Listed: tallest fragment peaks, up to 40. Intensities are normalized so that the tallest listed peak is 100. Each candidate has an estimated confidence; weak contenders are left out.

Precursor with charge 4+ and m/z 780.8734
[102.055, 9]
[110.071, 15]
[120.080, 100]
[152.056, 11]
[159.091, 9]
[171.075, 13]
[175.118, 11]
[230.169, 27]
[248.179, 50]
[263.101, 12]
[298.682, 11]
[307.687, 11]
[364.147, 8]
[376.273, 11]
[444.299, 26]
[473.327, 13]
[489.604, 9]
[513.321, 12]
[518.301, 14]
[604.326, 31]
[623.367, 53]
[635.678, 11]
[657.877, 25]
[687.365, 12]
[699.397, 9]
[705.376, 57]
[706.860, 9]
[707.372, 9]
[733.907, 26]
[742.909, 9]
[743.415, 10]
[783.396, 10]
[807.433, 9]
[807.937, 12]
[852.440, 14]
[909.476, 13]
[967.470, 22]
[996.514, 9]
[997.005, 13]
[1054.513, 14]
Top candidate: not identified

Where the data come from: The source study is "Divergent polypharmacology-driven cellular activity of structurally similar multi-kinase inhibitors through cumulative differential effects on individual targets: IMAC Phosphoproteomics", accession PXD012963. The sample was taken from Homo sapiens. H1155 cells treated 3 h with 1 µM drug or DMSO; TMT 6-plex labelling, basic pH reversed-phase fractionation into 12 fractions, IMAC phosphopeptide enrichment; nano C18 LC, 120 min gradient, Q Exactive Plus data-dependent MS/MS. Sample details: strain: NCI-H1155; material: cells; health: lung cancer cell line; dose: 1 µM; time: 3 h; extract: IMAC phosphopeptide enrichment; tmt channels: DMSO vehicle, foretinib, cabozantinib (duplicates each).